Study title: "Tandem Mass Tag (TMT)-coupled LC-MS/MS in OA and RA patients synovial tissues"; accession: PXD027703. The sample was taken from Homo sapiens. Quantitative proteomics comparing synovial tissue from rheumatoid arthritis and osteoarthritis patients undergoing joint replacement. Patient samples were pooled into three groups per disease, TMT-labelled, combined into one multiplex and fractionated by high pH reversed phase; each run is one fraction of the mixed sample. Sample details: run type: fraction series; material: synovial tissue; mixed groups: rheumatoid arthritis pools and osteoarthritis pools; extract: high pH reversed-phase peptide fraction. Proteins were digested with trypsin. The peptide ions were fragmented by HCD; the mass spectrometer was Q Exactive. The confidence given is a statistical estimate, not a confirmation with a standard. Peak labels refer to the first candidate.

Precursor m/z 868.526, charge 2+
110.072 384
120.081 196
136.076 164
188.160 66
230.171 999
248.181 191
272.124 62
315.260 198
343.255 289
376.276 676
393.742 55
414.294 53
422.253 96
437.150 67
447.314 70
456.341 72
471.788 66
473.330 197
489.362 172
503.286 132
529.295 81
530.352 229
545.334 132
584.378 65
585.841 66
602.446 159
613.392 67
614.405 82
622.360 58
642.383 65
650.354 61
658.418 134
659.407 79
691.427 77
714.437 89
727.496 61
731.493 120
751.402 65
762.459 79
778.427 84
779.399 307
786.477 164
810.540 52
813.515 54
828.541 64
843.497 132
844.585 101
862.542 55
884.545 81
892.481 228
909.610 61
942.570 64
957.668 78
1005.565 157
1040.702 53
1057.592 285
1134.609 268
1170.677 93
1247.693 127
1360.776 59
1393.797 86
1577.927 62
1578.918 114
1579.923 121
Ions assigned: [(376.276, "y1"), (489.362, "y2"), (602.446, "y3"), (731.493, "y4"), (1393.797, "y9"), (343.255, "b1"), (503.286, "b2"), (650.354, "b3"), (779.399, "b4"), (892.481, "b5"), (1005.565, "b6"), (1134.609, "b7"), (1247.693, "b8"), (1360.776, "b9"), (315.260, "a1"), (622.360, "a3"), (751.402, "a4"), (437.150, "int. C[+57.0215]FE"), (120.081, "imm F"), (230.171, "cleaved tag")]
Candidate peptides: {"[+229.1629]-IC[+57.0215]FELLELLK[+229.1629]": "99%"}
Mods: a TMT 6/10/11-plex tag on the N-terminus, carbamidomethylation on C2 and a TMT 6/10/11-plex tag on K10
Calculated mass: 1735.0360 Da
Share of listed intensity explained: 50%
Taxon: Homo sapiens
Stretches of unproven order: none